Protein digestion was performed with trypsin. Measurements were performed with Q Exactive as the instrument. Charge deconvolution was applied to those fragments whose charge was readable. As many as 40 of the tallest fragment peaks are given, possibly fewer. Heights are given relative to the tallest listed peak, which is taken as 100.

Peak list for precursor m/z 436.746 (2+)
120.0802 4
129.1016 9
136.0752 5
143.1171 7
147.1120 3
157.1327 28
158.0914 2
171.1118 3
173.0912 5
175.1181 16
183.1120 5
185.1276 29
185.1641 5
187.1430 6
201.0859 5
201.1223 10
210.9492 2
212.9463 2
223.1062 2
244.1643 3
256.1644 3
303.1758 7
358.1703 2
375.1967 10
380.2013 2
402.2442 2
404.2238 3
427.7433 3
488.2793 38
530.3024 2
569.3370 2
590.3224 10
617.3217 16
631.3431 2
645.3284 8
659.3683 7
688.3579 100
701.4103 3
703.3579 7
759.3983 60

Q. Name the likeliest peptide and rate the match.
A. LAAELAER
Probability correct: 99%

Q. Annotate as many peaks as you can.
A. 175.1181 is y1 | 375.1967 is y3 | 488.2793 is y4 | 617.3217 is y5 | 688.3579 is y6 | 759.3983 is y7 | 380.2013 is y7++ | 185.1276 is b2 | 256.1644 is b3 | 158.0914 is y1-NH3 | 358.1703 is y3-NH3 | 157.1327 is a2 | 173.0912 is internal AE-CO | 201.0859 is internal AE

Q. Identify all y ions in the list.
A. y1, y3, y4, y5, y6 and y7.

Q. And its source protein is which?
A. Eukaryotic translation initiation factor 3 subunit A (TIF3A1, Q9LD55), residues 608 to 615; number of other genes with the same peptide: 3.

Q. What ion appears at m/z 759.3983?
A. The annotation at m/z 759.3983 is y7, which stands for the last 7 residues (AAELAER), charge 1+.